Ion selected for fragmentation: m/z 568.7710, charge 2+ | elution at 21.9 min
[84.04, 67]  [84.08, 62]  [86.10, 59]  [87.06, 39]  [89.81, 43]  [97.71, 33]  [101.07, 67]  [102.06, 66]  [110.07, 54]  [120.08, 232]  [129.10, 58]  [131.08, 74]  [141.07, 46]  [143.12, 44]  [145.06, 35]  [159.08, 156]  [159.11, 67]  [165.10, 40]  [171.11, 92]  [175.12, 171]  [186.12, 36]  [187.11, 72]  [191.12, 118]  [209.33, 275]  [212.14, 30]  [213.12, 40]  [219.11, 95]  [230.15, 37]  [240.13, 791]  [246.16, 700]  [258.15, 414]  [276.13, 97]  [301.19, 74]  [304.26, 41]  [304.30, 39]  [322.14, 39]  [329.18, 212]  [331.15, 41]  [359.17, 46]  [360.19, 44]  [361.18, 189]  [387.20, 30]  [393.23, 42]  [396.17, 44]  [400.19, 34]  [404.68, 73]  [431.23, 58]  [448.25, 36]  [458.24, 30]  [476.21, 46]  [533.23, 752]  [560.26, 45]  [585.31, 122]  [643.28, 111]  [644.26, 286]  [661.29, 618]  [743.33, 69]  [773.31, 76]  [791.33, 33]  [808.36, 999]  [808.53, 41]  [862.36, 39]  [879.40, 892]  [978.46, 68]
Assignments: 84.04 immonium Q-NH3 | 101.07 immonium Q | 120.08 immonium F | 131.08 a2 | 141.07 b2-H2O | 143.12 internal-VA-CO | 159.08 b2 | 159.11 internal-SV-CO | 171.11 internal-VA | 175.12 y1 | 187.11 internal-SV | 191.12 internal-AF-CO | 219.11 internal-AF | 230.15 a3 | 240.13 b3-H2O | 246.16 y2 | 258.15 b3 | 276.13 internal-FQ | 301.19 a4 | 322.14 y6-H2O²⁺ | 329.18 b4 | 331.15 y6²⁺ | 361.18 y3 | 396.17 y7-NH3²⁺ | 404.68 y7²⁺ | 458.24 b5-H2O | 476.21 y4 | 533.23 y5 | 643.28 y6-H2O | 644.26 y6-NH3 | 661.29 y6 | 791.33 y7-NH3 | 808.36 y7 | 879.40 y8 | 978.46 y9
Proposed peptide: ASVAFQGDDAR, secure
Chemical formula: C47H73N15O18
Monoisotopic mass: 1135.5258 Da
Intensity explained: 83%
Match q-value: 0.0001
Source protein: Uncharacterized protein (TGGT1_215220, S7W531)
Order not fixed by the main ion series: A1-S2

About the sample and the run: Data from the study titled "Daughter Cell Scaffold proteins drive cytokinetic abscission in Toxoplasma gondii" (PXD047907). Sampled organism(s): Toxoplasma gondii GT1. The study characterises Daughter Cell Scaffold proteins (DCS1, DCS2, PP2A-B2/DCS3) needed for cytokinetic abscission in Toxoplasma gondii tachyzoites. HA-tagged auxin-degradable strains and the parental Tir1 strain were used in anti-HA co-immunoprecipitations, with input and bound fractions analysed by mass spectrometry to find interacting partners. The sample: material: tachyzoites. Peptides were produced with trypsin as the protease. Spectrometer: Q Exactive.